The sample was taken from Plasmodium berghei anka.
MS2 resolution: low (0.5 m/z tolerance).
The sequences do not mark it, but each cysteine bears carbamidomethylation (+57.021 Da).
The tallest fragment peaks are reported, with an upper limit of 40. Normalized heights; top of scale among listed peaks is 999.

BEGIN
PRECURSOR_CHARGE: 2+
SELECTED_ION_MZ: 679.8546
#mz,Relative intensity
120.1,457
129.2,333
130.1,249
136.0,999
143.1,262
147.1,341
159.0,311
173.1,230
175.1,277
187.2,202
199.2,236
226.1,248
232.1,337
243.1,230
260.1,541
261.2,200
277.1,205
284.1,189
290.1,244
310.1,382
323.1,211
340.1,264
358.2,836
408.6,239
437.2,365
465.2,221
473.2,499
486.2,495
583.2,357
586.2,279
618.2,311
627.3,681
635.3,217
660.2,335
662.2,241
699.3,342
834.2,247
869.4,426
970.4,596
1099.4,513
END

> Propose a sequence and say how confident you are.
VCETGILLYYK
Reliability: 99%

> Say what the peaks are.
[(136.0, "immonium Y"), (970.4, "y8"), (260.1, "b2"), (1099.4, "y9"), (473.2, "y3"), (486.2, "y8^2"), (869.4, "y7"), (310.1, "y2"), (699.3, "y5"), (147.1, "y1"), (232.1, "a2"), (660.2, "b6"), (586.2, "y4")]

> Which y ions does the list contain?
y1, y2, y3, y4, y5, y7, y8 and y9.

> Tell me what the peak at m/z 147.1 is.
m/z 147.1 is identified as y1, representing the last residue (K), charge 1+.

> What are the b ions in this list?
b2 and b6.